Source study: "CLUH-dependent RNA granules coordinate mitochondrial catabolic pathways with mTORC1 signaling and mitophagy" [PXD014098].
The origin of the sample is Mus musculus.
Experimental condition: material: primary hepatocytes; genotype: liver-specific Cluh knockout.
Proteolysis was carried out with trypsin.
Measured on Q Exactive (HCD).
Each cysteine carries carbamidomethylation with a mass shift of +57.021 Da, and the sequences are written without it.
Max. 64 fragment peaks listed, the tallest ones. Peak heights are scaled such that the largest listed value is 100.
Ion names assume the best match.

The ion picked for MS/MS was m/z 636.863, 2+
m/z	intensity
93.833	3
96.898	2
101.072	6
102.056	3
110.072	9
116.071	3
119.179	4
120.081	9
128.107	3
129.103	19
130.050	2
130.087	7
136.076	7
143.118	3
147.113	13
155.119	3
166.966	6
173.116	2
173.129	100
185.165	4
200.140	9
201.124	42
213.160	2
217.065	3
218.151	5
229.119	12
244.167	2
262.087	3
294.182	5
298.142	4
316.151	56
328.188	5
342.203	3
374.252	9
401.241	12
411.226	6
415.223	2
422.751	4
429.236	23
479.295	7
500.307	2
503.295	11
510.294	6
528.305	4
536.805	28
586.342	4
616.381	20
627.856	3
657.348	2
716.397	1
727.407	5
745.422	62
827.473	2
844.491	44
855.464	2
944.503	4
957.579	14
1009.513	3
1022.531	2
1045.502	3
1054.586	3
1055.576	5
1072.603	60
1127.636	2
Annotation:
y1 +K: 147.113
y2 +A: 218.151
y3 +R: 374.252
y4 +E: 503.295
y5 +L: 616.381
y6 +E: 745.422
y7 +V: 844.491
y7^2: 422.751
y8 +L: 957.579
y8^2: 479.295
y9 +D: 1072.603
y9^2: 536.805
y10^2 +V: 586.342
b2 +TV: 201.124
b3 +D: 316.151
b4 +L: 429.236
b5 +V: 528.305
b6 +E: 657.348
b9 +LER: 1055.576
y1-H2O: 129.103
y1-NH3: 130.087
y2-H2O: 200.140
y6-H2O: 727.407
y9-H2O: 1054.586
b3-H2O: 298.142
b4-H2O: 411.226
b5-H2O: 510.294
a2: 173.129
a4: 401.241
a5: 500.307
precursor-H2O^2: 627.856
internal-LV-CO: 185.165
internal-LV: 213.160
internal-DL: 229.119
internal-VDL: 328.188
internal-LVE: 342.203
imm. E: 102.056
Possible peptides: {"TVDLVELERAK": "99%"}
Mods: none
Calculated monoisotopic mass: 1271.7085 Da
Share of listed intensity explained: 87%
Protein: Mitochondrial-processing peptidase subunit alpha (Pmpca, Q9DC61)
Location: 417-427
Taxon: Mus musculus
Measured neutral mass: 1271.711 Da
Stretches of unproven order: none